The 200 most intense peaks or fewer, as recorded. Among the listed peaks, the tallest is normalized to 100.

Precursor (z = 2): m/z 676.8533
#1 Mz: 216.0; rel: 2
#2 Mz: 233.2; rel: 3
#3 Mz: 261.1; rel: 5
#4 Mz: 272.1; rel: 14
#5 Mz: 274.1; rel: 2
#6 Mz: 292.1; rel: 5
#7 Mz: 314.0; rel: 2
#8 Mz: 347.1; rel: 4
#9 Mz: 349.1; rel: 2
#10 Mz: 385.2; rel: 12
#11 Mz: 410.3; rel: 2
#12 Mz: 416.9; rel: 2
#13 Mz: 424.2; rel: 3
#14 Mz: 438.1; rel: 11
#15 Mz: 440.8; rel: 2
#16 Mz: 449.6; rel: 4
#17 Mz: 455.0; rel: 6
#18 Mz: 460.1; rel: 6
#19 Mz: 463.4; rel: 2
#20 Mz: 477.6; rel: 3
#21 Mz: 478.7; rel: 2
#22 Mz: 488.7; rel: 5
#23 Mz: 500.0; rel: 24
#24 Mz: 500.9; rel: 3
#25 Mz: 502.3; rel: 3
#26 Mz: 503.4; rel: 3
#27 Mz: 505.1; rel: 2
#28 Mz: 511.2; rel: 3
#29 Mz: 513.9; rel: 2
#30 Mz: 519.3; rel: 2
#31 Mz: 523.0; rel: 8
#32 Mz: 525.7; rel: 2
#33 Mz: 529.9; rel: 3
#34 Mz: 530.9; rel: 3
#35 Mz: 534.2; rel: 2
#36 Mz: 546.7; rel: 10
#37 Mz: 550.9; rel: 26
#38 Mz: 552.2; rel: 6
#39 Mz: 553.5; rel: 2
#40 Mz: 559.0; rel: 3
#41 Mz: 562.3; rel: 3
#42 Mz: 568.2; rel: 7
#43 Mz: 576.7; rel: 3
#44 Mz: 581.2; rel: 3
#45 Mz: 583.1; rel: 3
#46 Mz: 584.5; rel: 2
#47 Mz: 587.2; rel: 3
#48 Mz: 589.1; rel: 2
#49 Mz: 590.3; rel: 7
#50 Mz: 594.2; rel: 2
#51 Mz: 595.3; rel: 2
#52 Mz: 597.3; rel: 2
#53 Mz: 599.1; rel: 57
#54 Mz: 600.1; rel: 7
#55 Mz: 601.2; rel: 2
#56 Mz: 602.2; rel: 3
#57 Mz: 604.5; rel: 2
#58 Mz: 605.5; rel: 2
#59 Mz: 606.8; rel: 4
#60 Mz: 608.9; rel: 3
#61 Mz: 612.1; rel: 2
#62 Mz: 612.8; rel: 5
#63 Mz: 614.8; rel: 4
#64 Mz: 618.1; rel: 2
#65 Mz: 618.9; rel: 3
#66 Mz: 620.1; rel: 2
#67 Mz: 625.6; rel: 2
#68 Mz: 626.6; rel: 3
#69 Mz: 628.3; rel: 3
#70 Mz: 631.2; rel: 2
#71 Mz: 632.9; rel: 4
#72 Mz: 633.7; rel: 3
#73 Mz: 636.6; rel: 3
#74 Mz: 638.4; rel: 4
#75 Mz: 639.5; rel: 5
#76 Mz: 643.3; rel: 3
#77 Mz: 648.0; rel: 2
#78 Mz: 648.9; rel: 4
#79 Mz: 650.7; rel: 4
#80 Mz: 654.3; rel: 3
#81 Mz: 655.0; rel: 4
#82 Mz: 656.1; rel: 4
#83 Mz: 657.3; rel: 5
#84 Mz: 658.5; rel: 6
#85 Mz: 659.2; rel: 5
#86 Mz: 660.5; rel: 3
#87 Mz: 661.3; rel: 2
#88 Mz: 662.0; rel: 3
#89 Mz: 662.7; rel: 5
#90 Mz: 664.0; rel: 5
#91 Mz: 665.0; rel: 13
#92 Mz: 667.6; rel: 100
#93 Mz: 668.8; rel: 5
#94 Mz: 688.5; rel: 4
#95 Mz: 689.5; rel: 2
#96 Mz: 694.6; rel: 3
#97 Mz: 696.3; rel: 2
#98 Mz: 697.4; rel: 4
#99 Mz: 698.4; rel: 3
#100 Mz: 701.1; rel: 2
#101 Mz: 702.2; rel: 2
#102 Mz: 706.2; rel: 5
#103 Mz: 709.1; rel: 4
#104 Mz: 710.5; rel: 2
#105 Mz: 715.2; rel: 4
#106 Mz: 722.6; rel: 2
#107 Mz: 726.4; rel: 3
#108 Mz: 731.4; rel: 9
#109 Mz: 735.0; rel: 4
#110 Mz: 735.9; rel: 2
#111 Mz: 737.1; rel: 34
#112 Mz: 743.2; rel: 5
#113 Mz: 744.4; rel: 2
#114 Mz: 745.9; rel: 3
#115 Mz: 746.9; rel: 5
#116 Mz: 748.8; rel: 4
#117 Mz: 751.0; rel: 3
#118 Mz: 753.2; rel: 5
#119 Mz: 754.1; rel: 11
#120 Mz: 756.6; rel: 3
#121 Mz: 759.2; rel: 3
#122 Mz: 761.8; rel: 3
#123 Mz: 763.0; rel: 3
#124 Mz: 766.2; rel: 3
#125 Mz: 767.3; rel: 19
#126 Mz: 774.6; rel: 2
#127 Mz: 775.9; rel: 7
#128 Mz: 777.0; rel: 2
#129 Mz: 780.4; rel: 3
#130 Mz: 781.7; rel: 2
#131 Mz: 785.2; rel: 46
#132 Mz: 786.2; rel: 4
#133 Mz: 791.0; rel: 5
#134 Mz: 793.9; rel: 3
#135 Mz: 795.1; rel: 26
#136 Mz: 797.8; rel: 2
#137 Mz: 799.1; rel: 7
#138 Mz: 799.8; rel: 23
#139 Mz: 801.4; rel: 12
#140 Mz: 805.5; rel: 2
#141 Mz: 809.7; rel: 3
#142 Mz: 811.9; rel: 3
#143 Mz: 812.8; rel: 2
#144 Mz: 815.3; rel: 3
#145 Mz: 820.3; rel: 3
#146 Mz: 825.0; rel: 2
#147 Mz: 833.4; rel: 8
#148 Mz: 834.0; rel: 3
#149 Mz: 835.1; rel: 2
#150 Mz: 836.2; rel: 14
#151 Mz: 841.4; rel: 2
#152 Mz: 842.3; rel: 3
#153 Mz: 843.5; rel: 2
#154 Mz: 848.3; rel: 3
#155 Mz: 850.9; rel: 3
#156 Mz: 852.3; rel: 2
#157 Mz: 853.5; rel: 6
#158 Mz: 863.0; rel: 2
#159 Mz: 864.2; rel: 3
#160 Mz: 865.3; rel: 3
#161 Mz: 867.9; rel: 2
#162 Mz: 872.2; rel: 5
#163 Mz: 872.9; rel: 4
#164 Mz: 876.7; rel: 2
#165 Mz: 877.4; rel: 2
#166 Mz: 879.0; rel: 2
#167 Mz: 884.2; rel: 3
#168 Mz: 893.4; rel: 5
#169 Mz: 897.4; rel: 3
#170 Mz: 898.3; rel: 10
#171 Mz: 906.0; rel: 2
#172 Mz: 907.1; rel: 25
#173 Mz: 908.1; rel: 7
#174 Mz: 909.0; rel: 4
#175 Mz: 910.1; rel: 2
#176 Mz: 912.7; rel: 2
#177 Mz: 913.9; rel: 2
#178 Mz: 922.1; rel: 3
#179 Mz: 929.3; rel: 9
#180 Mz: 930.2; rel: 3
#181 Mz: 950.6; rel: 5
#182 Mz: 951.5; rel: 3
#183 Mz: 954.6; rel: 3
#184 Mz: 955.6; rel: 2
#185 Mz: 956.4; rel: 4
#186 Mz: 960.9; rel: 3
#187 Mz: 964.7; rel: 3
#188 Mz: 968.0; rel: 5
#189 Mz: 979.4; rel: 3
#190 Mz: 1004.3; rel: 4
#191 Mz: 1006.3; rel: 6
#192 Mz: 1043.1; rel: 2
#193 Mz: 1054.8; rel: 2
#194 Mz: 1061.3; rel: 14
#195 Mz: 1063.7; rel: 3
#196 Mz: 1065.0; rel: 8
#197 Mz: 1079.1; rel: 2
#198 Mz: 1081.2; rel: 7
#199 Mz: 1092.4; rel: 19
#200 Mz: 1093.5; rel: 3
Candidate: QYYLWVDLPR (firm)
Mods: none | Formula: C66H93N15O16 | Error: -0.3 ppm | Explained intensity: 35% | Bond coverage: 7 of 9
Fragment annotation: y2+ (272.1) | y3+ (385.2) | b3-NH3+ (438.1) | b3+ (455.0) | y4+ (500.0) | y4+ iso1 (500.9) | b4-NH3+ (550.9) | y5+ (599.1) | y5+ iso1 (600.1) | parent-H2O++ (667.6) | b5-NH3+ (737.1) | b5+ (754.1) | y6+ (785.2) | y6+ iso1 (786.2) | b6-NH3+ (836.2) | y7+ (898.3) | y8+ (1061.3)

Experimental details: Peptides were generated by digestion with trypsin. Setup: Orbitrap Fusion Lumos, CID. MS2 resolution: low (0.5 m/z tolerance).